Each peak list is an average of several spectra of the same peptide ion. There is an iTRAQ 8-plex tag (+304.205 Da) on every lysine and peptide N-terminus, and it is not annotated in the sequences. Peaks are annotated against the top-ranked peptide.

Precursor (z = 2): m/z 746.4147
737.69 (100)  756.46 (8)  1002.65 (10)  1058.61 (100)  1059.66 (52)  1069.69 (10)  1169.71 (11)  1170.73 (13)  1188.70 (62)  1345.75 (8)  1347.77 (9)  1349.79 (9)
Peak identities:
737.69	precursor-H2O 2+
756.46	b4
1058.61	y9
1059.66	y9 isotope
1069.69	b7
Candidate peptides:
1. EGHQVTLFTR (90%)
Modified residues: only the fixed ones
Calculated monoisotopic mass: 1490.8148 Da
Matched intensity: 69%
Bonds covered: 3 of 9
Source protein: Chloroplast stem-loop binding protein of 41 kDa b, chloroplastic (CSP41B, Q9SA52)
Position in protein: 76-85
Residues whose order the peaks leave open: G2-Q4, V5-L7, F8-R10

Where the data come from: The biological material was derived from Arabidopsis thaliana. The technique used to fragment the peptides was CID. Fragment m/z values are accurate only to about 0.5.